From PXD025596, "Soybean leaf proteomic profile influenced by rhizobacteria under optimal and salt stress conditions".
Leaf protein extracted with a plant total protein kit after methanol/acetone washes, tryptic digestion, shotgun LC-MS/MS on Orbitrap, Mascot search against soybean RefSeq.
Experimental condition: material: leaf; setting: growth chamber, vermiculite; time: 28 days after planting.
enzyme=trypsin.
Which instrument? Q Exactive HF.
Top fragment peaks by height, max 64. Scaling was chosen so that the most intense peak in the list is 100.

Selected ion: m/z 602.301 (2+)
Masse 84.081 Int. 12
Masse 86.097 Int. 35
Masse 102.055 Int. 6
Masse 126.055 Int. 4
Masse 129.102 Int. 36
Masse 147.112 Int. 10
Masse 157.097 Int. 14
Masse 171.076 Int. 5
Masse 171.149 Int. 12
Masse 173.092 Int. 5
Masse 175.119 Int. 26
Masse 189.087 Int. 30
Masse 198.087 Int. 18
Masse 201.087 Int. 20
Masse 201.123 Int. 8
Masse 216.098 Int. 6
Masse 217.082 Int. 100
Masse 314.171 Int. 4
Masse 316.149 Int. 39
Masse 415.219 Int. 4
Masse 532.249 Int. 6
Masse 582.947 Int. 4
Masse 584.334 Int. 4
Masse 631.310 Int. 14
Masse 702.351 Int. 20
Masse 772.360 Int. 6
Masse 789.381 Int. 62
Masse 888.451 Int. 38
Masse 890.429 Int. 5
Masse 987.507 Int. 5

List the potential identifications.
SEVVSAVNNER (very high)

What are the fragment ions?
imm E	102.055
y1	175.119
a2	189.087
b2	217.082
b3	316.149
b4	415.219
y4	532.249
y5	631.310
y6	702.351
y7-NH3	772.360
y7	789.381
y8	888.451
y9	987.507